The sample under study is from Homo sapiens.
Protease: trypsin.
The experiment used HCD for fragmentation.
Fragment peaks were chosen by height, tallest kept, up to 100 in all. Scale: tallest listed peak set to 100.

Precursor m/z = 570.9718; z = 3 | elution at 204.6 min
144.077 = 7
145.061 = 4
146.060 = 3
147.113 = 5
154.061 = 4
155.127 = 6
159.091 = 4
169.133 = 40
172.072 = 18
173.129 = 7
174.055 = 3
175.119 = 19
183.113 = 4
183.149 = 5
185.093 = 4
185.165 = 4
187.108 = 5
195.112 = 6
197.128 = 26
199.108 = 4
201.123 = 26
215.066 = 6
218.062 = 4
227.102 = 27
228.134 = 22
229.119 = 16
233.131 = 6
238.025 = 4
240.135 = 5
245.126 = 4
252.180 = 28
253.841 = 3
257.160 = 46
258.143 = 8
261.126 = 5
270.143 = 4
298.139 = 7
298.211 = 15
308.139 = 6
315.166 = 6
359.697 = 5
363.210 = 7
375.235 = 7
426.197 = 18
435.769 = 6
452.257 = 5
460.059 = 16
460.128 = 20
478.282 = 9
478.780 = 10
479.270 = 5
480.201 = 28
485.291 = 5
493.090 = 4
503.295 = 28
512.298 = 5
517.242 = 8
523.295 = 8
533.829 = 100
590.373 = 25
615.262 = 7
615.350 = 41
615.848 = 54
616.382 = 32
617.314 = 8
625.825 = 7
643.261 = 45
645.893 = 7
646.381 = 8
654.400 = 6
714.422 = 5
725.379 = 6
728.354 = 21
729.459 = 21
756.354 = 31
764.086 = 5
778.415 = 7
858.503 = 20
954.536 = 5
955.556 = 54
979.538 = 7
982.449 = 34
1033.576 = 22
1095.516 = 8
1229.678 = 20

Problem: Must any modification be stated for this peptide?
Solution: Modified: yes (carbamidomethylation on C3).

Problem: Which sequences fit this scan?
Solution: RYC(cam)YLPELLQTVR
Confidence in the match: 99%

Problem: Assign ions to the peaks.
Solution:
mz,ion
175.12,y1
257.16,y2-NH3
375.24,y3
478.28,y8^2+
478.78,y8^2+ 13C
480.20,b3
485.29,y4-H2O
503.30,y4
616.38,y5
643.26,b4
728.35,a5
729.46,y6
756.35,b5
858.50,y7
955.56,y8
982.45,b7
1095.52,b8

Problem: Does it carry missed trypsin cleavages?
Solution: 1 (after R1).

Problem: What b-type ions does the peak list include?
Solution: b3, b4, b5, b7 and b8.

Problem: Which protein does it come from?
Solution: Ectoderm-neural cortex protein 1 (ENC1, O14682), residues 225 to 237.